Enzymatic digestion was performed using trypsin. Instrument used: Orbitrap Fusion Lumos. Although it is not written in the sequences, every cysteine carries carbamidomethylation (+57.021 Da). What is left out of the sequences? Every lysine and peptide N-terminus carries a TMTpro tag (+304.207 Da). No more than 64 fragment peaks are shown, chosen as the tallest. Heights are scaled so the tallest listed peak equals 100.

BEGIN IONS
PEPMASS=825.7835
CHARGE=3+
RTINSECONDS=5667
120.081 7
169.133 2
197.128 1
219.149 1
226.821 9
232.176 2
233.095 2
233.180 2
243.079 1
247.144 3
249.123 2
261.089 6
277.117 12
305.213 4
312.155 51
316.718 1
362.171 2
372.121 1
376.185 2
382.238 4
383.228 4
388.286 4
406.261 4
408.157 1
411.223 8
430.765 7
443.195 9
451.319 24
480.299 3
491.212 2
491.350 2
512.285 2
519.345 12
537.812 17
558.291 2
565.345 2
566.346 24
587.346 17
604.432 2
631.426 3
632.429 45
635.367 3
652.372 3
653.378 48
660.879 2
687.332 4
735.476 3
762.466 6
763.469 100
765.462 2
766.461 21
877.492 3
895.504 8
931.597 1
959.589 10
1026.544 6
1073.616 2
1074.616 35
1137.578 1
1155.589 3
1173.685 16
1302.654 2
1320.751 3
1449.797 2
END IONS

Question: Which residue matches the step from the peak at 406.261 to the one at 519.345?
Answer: The separation is 113.084, consistent with leucine or isoleucine (L/I) at residue mass 113.084.

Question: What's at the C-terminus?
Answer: K, lysine.

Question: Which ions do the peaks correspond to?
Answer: y1 at 451.319 | y2 at 566.346 | y3 at 653.378 | y4 at 766.461 | y5 at 895.504 | y6 at 1026.544 | y7 at 1155.589 | y8 at 1302.654 | b1 at 406.261 | b2 at 519.345 | b3 at 632.429 | b4 at 763.469 | b6 at 959.589 | b7 at 1074.616 | b8 at 1173.685 | b9 at 1320.751 | b10 at 1449.797 | y3-H2O at 635.367 | y5-H2O at 877.492 | y7-H2O at 1137.578 | a2 at 491.350 | a3 at 604.432 | a4 at 735.476 | a6 at 931.597 | int. PV-CO at 169.133 | int. PV at 197.128 | int. VF-CO at 219.149 | int. EM-CO at 233.095 | int. EM-H2O at 243.079 | int. VF at 247.144 | int. FE-CO at 249.123 | int. EM at 261.089 | int. FE at 277.117 | int. PVD at 312.155 | int. DVF at 362.171 | int. VFE at 376.185 | int. FEM at 408.157 | int. PVDV at 411.223 | int. MPVD at 443.195 | int. DVFE at 491.212 | int. PVDVF at 558.291 | int. PVDVFE at 687.332 | immonium F at 120.081 | cleaved tag at 305.213

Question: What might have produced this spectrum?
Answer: TIIMPVDVFEMELSDK, probability 99%

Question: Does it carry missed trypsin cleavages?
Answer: Missed sites: 0.

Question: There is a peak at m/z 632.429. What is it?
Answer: The peak at m/z 632.429 comes from b3, that is, the first 3 residues (TII), charge 1+.